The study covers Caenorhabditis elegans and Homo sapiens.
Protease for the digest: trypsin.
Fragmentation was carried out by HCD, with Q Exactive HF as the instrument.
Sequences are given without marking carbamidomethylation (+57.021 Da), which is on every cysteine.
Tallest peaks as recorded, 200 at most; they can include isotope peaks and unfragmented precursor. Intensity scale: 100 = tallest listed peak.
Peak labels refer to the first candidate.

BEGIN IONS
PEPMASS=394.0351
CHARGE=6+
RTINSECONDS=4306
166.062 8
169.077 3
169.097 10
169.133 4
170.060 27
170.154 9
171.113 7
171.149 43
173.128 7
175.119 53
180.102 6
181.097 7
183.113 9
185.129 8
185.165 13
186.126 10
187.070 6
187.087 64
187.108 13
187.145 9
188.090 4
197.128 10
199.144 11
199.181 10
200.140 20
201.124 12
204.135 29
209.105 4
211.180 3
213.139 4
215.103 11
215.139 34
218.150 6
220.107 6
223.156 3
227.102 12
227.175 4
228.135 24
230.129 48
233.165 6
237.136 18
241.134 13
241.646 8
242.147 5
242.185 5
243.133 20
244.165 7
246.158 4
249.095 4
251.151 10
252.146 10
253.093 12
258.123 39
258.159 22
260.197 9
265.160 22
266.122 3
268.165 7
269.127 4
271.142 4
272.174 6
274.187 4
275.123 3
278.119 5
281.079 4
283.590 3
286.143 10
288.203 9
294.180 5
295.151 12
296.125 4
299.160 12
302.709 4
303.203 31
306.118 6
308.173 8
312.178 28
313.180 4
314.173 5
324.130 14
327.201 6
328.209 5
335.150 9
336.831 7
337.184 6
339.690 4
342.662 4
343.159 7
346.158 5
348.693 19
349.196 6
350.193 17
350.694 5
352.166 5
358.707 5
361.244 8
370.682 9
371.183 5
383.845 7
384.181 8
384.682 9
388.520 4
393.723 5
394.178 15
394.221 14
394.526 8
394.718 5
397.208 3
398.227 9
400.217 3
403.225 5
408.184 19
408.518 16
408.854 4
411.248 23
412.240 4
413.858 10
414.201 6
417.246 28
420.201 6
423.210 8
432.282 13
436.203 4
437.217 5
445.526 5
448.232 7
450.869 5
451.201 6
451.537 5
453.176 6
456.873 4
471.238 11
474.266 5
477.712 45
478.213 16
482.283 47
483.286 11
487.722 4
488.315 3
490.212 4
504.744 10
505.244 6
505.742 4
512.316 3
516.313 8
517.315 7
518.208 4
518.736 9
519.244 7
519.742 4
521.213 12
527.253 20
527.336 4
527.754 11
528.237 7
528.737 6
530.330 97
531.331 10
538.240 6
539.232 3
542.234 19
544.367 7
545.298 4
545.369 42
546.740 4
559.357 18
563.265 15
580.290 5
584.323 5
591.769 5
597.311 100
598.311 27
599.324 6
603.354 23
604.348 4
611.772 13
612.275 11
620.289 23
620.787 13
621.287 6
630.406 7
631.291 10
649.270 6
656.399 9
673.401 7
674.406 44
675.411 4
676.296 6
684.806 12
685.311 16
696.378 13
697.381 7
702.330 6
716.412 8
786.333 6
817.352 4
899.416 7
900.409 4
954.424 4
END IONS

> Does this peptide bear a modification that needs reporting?
None to report.

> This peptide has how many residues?
Number of residues: 20.

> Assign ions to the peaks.
y1 175.119
y2 312.178
y3 411.248
y4 482.283
y4^2 241.646
y5 597.311
y5^2 299.160
y6 696.378
y6^2 348.693
y7^2 398.227
b3 423.210
b4 538.240
b8^2 527.253
b10^2 620.289
b10^3 413.858
b11^2 684.806
b11^3 456.873
y2-NH3 295.151
y5-NH3 580.290
y6-H2O^2 339.690
b5-NH3 649.270
b6-NH3 786.333
b7-NH3 899.416
b8-NH3^2 518.736
b10-NH3^2 611.772
b11-NH3^2 676.296
a2 258.159
internal AVH 308.173
internal VVD 314.173
internal HAD 324.130
internal LHAD 437.217
internal HADE 453.176
internal HDQH 518.208
y4^2+i 242.147
y2+i 313.180
y6^2+i 349.196
y4+i 483.286
b8^2+i 527.754
y5+i 598.311
b10-NH3^2+i 612.275
b10^2+i 620.787
b10^2+2i 621.287
b11^2+i 685.311
y6+i 697.381

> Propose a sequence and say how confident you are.
- WVHDQHLHADEPVVVDAVHR	secure

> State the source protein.
NADH dehydrogenase [ubiquinone] 1 beta subcomplex subunit 6 (ndub-6, Q23597, Caenorhabditis elegans), residues 68 to 87.

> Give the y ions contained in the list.
y1, y2, y3, y4, y5, y6 and y7.

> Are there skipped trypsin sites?
Zero.